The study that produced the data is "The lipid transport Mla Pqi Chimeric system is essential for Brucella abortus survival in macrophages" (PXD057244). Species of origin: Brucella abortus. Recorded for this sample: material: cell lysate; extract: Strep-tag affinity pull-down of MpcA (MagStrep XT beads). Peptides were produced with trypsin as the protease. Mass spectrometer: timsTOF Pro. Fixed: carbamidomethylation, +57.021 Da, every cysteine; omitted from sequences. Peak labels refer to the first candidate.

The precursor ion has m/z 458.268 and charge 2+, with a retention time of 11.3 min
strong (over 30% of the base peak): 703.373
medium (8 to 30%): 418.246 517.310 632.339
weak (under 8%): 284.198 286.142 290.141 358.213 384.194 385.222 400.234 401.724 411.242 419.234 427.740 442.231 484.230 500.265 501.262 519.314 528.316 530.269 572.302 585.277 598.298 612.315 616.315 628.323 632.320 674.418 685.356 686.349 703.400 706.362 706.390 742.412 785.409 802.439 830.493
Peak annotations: y2 = 290.14; y3 = 418.25; y4 = 517.31; y5 = 632.34; y6 = 703.37; y7 = 802.44; y7^2 = 401.72; b3 = 284.20; y3-H2O = 400.23; y6-H2O = 685.36; y6-NH3 = 686.35; y7-NH3 = 785.41; internal VAD = 286.14
Call: LVADVKDR
Est. probability: 99%
PTMs: none; Molecular formula: C39H70N12O13; Calculated mass: 914.5185 Da; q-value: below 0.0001; From protein: prephenate dehydratase (pheA, Q57FX7); Residues: 135-142; Taxon: Brucella abortus; Neutral mass: 914.521 Da; Order not fixed by the main ion series: D7-R8